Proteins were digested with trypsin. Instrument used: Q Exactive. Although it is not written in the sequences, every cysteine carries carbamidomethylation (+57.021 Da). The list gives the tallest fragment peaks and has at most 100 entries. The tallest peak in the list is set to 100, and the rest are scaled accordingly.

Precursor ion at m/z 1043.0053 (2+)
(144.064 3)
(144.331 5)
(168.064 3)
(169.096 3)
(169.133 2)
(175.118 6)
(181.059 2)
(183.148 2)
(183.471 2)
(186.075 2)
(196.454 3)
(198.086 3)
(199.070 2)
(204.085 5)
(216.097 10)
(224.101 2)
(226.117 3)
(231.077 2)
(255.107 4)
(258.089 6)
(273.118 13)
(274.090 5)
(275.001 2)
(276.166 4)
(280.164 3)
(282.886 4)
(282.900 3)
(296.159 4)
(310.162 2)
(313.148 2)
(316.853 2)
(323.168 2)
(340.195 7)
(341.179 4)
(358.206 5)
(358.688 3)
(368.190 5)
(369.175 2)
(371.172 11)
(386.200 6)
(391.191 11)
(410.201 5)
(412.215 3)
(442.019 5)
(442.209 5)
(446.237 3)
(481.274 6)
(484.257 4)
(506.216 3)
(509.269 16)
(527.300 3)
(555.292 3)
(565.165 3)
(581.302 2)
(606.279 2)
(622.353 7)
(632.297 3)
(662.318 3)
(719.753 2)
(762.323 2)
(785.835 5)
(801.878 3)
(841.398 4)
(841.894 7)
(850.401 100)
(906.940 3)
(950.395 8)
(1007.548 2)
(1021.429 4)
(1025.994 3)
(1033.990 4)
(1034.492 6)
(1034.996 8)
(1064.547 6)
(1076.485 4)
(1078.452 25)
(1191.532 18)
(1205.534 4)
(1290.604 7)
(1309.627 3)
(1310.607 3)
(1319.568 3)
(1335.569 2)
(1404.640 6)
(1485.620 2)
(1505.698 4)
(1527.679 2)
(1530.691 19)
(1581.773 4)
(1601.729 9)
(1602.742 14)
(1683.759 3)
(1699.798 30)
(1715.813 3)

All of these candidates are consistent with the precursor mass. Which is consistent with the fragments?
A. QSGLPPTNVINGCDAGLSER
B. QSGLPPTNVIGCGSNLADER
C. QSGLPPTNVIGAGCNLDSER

C: QSGLPPTNVIGAGCNLDSER.

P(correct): 99%
Assigned peaks: 175.118 is y1; 391.191 is y3; 506.216 is y4; 950.395 is y8; 1021.429 is y9; 1078.452 is y10; 1191.532 is y11; 1290.604 is y12; 1404.640 is y13; 1505.698 is y14; 1602.742 is y15; 801.878 is y15++; 1699.798 is y16; 850.401 is y16++; 906.940 is y17++; 216.097 is b2; 273.118 is b3; 386.200 is b4; 1007.548 is b10; 841.398 is y16-H2O++; 841.894 is y16-NH3++; 198.086 is b2-H2O; 199.070 is b2-NH3; 255.107 is b3-H2O; 368.190 is b4-H2O; 369.175 is b4-NH3; 358.206 is a4; 1033.990 is p-H2O++; 1034.492 is p-NH3++; 296.159 is int. PPT; 313.148 is int. PTN; 410.201 is int. PPTN; 412.215 is int. PTNV; 509.269 is int. PPTNV; 622.353 is int. PPTNVI; 1034.996 is p-NH3++ iso1